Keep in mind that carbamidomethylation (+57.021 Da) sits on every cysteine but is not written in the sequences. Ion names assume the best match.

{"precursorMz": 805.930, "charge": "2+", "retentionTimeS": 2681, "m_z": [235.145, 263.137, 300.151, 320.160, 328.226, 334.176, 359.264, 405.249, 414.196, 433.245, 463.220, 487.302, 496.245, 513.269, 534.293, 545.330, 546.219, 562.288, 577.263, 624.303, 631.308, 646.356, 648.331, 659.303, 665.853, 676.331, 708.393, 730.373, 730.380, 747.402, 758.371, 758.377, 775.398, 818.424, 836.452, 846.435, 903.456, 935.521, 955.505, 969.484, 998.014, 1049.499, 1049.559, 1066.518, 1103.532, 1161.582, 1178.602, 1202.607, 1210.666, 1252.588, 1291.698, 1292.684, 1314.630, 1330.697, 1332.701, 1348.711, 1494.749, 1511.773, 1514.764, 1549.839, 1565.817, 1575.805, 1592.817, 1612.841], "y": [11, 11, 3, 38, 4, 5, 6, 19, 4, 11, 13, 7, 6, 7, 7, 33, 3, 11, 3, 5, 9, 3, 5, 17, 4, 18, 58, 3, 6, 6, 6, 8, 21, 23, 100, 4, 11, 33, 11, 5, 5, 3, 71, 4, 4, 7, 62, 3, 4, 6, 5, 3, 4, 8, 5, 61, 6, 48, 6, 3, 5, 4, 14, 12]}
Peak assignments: 359.264: y3 +LVK, 545.330: y5 +GE, 708.393: y6 +Y, 836.452: y7 +Q, 935.521: y8 +V, 1049.559: y9 +N, 1178.602: y10 +E, 1291.698: y11 +L, 1348.711: y12 +G, 1511.773: y13 +Y, 263.137: b2 +VY, 320.160: b3 +G, 433.245: b4 +L, 562.288: b5 +E, 676.331: b6 +N, 775.398: b7 +V, 903.456: b8 +Q, 1066.518: b9 +Y, 1252.588: b11 +GE, 1161.582: y10-NH3, 1330.697: y12-H2O, 665.853: y12-H2O^2+, 1494.749: y13-NH3, 659.303: b6-NH3, 758.371: b7-NH3, 1049.499: b9-NH3, 235.145: a2, 405.249: a4, 534.293: a5, 648.331: a6, 747.402: a7, 334.176: internal YGL, 414.196: internal GLEN, 463.220: internal YGLE
Candidates, best first:
* VYGLENVQYGELVK (99%)
Molecular formula: C74H115N17O23 | Bonds covered: 10 of 13 | Taxon: Chryseobacterium nematophagum | Measured neutral mass: 1609.845 Da | Order taken from the database: G10-E11, L12-K14

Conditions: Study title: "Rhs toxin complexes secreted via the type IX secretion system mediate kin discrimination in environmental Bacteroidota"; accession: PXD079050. Sample source (organism): Chryseobacterium nematophagum. Sample details: material: culture supernatant (secreted proteins); genotype: wild type; time: overnight culture; extract: TCA precipitation. Digestion enzyme: trypsin. The data come from timsTOF HT.